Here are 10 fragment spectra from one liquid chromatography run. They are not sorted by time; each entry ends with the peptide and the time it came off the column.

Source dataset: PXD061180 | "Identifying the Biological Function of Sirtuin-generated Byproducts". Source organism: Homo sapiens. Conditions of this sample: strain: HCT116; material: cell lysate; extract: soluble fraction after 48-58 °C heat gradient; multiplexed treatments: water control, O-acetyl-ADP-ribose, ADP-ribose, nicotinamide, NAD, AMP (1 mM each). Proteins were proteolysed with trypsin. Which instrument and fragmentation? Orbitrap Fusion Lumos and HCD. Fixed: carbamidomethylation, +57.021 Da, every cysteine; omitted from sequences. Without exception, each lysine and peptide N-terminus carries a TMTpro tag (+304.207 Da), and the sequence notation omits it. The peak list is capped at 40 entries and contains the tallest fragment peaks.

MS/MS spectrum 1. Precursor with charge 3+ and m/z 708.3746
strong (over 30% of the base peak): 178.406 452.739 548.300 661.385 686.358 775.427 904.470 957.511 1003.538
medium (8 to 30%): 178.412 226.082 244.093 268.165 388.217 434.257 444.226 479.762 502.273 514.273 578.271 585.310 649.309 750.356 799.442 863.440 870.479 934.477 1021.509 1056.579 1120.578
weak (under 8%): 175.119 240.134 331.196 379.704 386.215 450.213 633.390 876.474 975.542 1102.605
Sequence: ENLNEVVSALTAQQM(ox)R
Posterior probability: 99%
Marked peaks:
175.119,y1
450.213,y3
578.271,y4
649.309,y5
750.356,y6
863.440,y7
934.477,y8
1021.509,y9
1120.578,y10
434.257,b1
548.300,b2
661.385,b3
775.427,b4
904.470,b5
1003.538,b6
1102.605,b7
386.215,y3-CH4SO
514.273,y4-CH4SO
585.310,y5-CH4SO
686.358,y6-CH4SO
799.442,y7-CH4SO
870.479,y8-CH4SO
957.511,y9-CH4SO
1056.579,y10-CH4SO
633.390,a3
876.474,a5
975.542,a6
226.082,internal NE-H2O
244.093,internal NE
Elution time: 69.5 minutes

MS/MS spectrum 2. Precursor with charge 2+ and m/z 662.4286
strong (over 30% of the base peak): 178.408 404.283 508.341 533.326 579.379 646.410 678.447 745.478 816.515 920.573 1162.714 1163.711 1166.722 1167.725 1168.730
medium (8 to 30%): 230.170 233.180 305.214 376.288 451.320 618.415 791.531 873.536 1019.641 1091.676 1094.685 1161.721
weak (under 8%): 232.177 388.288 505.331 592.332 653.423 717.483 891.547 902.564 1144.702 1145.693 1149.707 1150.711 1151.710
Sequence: VELVAGK
Posterior probability: 99%
Marked peaks:
451.320,y1
508.341,y2
579.379,y3
678.447,y4
791.531,y5
920.573,y6
404.283,b1
533.326,b2
646.410,b3
745.478,b4
816.515,b5
873.536,b6
902.564,y6-H2O
376.288,a1
505.331,a2
618.415,a3
717.483,a4
653.423,prec-H2O(2+)
305.214,tag ion
Elution time: 32.0 minutes

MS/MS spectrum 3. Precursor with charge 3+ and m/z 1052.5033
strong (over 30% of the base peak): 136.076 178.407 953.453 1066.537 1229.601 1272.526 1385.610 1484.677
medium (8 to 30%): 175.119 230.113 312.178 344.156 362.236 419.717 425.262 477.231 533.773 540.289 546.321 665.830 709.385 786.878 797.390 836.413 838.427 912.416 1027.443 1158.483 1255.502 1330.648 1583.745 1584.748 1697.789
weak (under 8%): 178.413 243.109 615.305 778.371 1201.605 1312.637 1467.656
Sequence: GPSYEDLYTQNVVINMDDQEDLHR
Posterior probability: 99%
Marked peaks:
175.119,y1
312.178,y2
425.262,y3
540.289,y4
797.390,y6
912.416,y7
1027.443,y8
1158.483,y9
1272.526,y10
1385.610,y11
1484.677,y12
1583.745,y13
1697.789,y14
362.236,b1
546.321,b3
709.385,b4
838.427,b5
953.453,b6
1066.537,b7
1229.601,b8
1330.648,b9
1255.502,y10-NH3
1467.656,y12-NH3
1312.637,b9-H2O
1201.605,a8
230.113,internal TQ
243.109,internal QN
344.156,internal TQN
136.076,imm(Y)
1584.748,y13 13C
Elution time: 57.5 minutes

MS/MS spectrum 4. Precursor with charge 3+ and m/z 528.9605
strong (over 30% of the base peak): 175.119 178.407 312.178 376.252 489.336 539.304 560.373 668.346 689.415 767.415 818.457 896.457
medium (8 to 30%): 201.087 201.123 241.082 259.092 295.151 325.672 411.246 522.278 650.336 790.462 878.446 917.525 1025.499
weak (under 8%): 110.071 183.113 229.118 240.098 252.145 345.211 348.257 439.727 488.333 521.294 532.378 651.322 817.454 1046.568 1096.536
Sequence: ALAEEVEQVHR
Posterior probability: 99%
Marked peaks:
175.119,y1
312.178,y2
411.246,y3
539.304,y4
668.346,y5
767.415,y6
896.457,y7
1025.499,y8
1096.536,y9
376.252,b1
489.336,b2
560.373,b3
689.415,b4
818.457,b5
917.525,b6
1046.568,b7
295.151,y2-NH3
521.294,y4-H2O
522.278,y4-NH3
650.336,y5-H2O
651.322,y5-NH3
325.672,y5-H2O(2+)
878.446,y7-H2O
439.727,y7-H2O(2+)
348.257,a1
532.378,a3
790.462,a5
201.087,internal AE
201.123,internal EV-CO
229.118,internal EV
241.082,internal EE-H2O
259.092,internal EE
110.071,imm(H)
Elution time: 19.3 minutes

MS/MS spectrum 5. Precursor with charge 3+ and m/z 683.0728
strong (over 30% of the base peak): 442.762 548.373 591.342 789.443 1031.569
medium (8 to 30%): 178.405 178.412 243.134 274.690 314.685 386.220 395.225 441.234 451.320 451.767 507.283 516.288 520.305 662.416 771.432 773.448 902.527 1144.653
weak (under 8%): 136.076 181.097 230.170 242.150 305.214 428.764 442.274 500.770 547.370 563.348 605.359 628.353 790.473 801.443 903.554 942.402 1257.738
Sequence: SQAPTLELLQNPK
Posterior probability: 99%
Marked peaks:
451.320,y1
548.373,y2
274.690,y2(2+)
662.416,y3
790.473,y4
903.554,y5
520.305,b2
591.342,b3
789.443,b5
902.527,b6
1031.569,b7
1144.653,b8
1257.738,b9
773.448,y4-NH3
771.432,b5-H2O
563.348,a3
242.150,internal LQ
243.134,internal LE
441.234,internal PTLE
305.214,tag ion
Elution time: 58.5 minutes

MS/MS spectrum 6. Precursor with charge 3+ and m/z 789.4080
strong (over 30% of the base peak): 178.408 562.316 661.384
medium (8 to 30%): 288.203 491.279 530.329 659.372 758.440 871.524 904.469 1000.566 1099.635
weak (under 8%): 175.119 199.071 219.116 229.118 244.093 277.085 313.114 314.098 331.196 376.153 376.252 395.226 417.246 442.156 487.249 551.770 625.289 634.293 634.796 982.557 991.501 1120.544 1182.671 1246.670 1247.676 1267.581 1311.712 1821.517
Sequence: ADAVQDSEM(ox)VELVELEIR
Posterior probability: 99%
Marked peaks:
175.119,y1
288.203,y2
417.246,y3
530.329,y4
659.372,y5
758.440,y6
871.524,y7
1000.566,y8
1099.635,y9
1246.670,y10
376.252,b1
491.279,b2
562.316,b3
661.384,b4
904.469,b6
991.501,b7
1120.544,b8
1267.581,b9
982.557,y8-H2O
1182.671,y10-CH4SO
1311.712,y11-CH4SO
229.118,internal VE
244.093,internal QD
277.085,internal EM(ox)
376.153,internal EM(ox)V
1247.676,y10 13C
Elution time: 88.3 minutes

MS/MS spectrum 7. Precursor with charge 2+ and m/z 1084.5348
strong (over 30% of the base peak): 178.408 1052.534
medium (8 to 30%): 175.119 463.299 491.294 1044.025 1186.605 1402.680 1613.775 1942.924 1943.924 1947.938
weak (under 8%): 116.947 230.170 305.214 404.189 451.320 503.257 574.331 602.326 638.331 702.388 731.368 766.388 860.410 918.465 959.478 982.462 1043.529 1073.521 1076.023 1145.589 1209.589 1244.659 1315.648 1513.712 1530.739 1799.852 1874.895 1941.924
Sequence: WM(ox)QSELNVEEVVNDR
Posterior probability: 99%
Marked peaks:
175.119,y1
404.189,y3
503.257,y4
602.326,y5
731.368,y6
860.410,y7
959.478,y8
1073.521,y9
1186.605,y10
1315.648,y11
1402.680,y12
1530.739,y13
491.294,b1
638.331,b2
766.388,b3
982.462,b5
1209.589,b7
1513.712,y13-NH3
1613.775,y14-CH4SO
574.331,b2-CH4SO
702.388,b3-CH4SO
918.465,b5-CH4SO
1145.589,b7-CH4SO
1244.659,b8-CH4SO
463.299,a1
1052.534,prec-CH4SO(2+)
1076.023,prec-NH3(2+)
305.214,tag ion
Elution time: 56.2 minutes

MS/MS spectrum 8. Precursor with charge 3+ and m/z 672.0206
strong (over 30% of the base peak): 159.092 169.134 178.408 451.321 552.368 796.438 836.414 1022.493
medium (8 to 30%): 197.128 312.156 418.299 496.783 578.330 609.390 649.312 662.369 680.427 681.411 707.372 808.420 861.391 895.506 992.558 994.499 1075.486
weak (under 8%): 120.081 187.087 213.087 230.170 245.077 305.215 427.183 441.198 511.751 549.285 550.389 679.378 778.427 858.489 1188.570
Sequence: LCEEWPVDETK
Posterior probability: 99%
Marked peaks:
451.321,y1
552.368,y2
681.411,y3
796.438,y4
895.506,y5
992.558,y6
496.783,y6(2+)
418.299,b1
578.330,b2
707.372,b3
836.414,b4
1022.493,b5
778.427,y4-H2O
679.378,a3
808.420,a4
994.499,a5
169.134,internal PV-CO
197.128,internal PV
245.077,internal DE
312.156,internal PVD
441.198,internal PVDE
159.092,imm(W)
305.215,tag ion
Elution time: 50.6 minutes

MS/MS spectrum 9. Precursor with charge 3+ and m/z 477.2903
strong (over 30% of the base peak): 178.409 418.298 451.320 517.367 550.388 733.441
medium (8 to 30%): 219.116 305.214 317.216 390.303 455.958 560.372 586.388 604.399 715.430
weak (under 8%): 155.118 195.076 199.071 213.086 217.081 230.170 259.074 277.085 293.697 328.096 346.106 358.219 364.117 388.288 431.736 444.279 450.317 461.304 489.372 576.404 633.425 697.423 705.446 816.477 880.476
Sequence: LVSEM(ox)VK
Posterior probability: 99%
Marked peaks:
451.320,y1
550.388,y2
697.423,y3
418.298,b1
517.367,b2
604.399,b3
733.441,b4
880.476,b5
633.425,y3-CH4SO
586.388,b3-H2O
715.430,b4-H2O
816.477,b5-CH4SO
390.303,a1
489.372,a2
576.404,a3
705.446,a4
455.958,prec-CH4SO(3+)
199.071,internal SE-H2O
217.081,internal SE
259.074,internal EM(ox)-H2O
277.085,internal EM(ox)
346.106,internal SEM(ox)-H2O
364.117,internal SEM(ox)
305.214,tag ion
Elution time: 24.1 minutes

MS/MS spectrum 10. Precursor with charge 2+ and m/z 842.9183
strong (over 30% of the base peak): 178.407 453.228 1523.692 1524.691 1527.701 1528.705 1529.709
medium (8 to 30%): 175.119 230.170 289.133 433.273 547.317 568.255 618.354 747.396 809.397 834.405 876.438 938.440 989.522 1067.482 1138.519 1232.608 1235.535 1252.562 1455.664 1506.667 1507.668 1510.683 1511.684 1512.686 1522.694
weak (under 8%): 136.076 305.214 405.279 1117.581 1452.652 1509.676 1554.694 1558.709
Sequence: QNAEELQDFMR
Posterior probability: 99%
Marked peaks:
175.119,y1
453.228,y3
568.255,y4
809.397,y6
938.440,y7
1067.482,y8
1138.519,y9
1252.562,y10
433.273,b1
547.317,b2
618.354,b3
747.396,b4
876.438,b5
989.522,b6
1117.581,b7
1232.608,b8
289.133,y2-NH3
1235.535,y10-NH3
405.279,a1
834.405,prec-NH3(2+)
305.214,tag ion
Elution time: 34.6 minutes